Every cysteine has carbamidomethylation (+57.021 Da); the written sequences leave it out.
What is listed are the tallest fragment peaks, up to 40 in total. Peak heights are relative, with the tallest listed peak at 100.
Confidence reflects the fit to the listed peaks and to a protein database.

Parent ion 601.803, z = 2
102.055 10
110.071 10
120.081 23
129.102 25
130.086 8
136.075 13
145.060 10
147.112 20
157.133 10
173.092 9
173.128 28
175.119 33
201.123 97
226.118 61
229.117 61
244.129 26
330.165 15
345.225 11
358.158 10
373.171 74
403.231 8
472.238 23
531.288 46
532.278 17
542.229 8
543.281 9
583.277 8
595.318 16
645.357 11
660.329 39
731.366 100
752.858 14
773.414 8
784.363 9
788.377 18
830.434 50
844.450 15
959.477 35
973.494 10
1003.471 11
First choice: [Carbamyl]-TVEVAEGEAVR
Posterior probability: 99%
Mods: carbamylation on the N-terminus
Calculated monoisotopic mass: 1201.5939 Da
Share of listed intensity explained: 68%
From protein: Protein LYRIC (MTDH, Q86UE4)
Taxon: Homo sapiens
Measured neutral mass: 1201.591 Da
Peak labels:
| m/z | ion |
|---|---|
| 731.37 | y7 |
| 201.12 | int VE-CO |
| 373.17 | b3 |
| 226.12 | b2-H2O |
| 229.12 | int VE |
| 830.43 | y8 |
| 531.29 | y5 |
| 660.33 | y6 |
| 959.48 | y9 |
| 175.12 | y1 |
| 244.13 | b2 |
| 472.24 | b4 |
| 345.23 | y3 |
| 102.06 | imm E |
| 145.06 | b1 |
| 543.28 | b5 |

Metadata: The analysed material came from Homo sapiens. Recorded for this sample: material: cell line; strain: 59M. Proteolysis was carried out with trypsin. Ion dissociation was performed by HCD.